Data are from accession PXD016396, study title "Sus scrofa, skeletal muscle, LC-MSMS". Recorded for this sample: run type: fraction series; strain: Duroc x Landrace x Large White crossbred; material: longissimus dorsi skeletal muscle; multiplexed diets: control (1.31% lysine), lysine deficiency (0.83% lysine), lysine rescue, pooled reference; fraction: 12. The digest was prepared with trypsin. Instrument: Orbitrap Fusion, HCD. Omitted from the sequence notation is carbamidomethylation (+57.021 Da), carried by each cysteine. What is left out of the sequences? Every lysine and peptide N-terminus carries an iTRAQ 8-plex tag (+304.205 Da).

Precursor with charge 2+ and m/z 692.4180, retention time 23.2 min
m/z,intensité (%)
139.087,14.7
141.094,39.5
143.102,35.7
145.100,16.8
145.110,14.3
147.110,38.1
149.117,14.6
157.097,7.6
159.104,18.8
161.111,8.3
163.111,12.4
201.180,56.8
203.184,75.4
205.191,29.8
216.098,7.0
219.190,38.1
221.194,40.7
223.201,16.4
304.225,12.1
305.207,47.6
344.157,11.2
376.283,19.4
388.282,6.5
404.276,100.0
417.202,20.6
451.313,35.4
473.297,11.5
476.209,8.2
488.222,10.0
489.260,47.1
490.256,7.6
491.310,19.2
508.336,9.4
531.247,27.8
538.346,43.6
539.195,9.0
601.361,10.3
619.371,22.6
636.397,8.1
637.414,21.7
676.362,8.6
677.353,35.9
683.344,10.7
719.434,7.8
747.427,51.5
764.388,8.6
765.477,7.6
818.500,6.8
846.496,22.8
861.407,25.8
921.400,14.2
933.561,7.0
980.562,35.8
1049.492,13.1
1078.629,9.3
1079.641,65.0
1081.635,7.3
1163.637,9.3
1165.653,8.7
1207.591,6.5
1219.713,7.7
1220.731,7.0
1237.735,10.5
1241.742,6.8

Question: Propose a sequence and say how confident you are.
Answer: VSQQVSK [0.98]

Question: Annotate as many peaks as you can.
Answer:
mz,ion
451.31,y1
538.35,y2
637.41,y3
765.48,y4
980.56,y6
404.28,b1
491.31,b2
619.37,b3
747.43,b4
846.50,b5
473.30,b2-H2O
601.36,b3-H2O
376.28,a1
719.43,a4
818.50,a5
344.16,int(SQQ)

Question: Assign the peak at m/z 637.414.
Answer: mz=637.414; ion=y3; description=the last 3 residues (VSK), charge 1+

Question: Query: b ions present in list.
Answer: b1, b2, b3, b4 and b5.

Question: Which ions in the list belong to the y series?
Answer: y1, y2, y3, y4 and y6.

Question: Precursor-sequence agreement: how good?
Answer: The calculated m/z comes out at 692.4244, for an error of -9.3 ppm.